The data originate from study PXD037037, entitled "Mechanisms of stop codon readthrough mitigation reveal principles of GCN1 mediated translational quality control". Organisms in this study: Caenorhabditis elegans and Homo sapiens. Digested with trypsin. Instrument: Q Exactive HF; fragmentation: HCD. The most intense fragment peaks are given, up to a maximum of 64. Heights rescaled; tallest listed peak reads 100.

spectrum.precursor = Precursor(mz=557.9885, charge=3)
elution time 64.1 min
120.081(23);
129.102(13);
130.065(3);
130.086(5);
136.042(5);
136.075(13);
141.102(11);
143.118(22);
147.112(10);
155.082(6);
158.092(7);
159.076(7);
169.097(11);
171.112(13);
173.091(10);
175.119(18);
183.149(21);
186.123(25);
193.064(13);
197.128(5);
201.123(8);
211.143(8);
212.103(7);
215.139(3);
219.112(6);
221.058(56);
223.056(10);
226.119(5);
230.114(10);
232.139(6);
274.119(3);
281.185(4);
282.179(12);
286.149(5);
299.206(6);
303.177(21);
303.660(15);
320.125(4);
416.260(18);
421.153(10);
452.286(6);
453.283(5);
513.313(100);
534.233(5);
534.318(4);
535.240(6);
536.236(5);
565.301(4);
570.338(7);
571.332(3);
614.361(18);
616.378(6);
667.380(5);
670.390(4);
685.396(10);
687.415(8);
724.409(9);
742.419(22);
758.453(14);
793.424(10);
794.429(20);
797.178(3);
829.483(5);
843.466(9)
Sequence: AVLK[+57.0215]FAAATGATPIAGR (likely, 70%); something unlisted (unlikely, 30%)
Observed mass: 1670.944 Da
Annotated peaks: 120.081 F immonium, 143.118 a2, 155.082 int AT-H2O, 158.092 y1-NH3, 159.076 int TG, 171.112 b2, 173.091 int AT, 175.119 y1, 183.149 int PI-CO, 211.143 int PI, 212.103 int ATG-H2O, 219.112 int FA, 230.114 int ATG, 232.139 y2, 282.179 int PIA, 286.149 y3-NH3, 299.206 int LK[+57.0215], 303.177 y3, 416.260 y4, 452.286 b4-NH3, 513.313 y5, 614.361 y6, 616.378 b5, 670.390 b6-NH3, 685.396 y7, 687.415 b6, 724.409 y8-H2O, 742.419 y8, 758.453 b7, 829.483 b8, 843.466 y9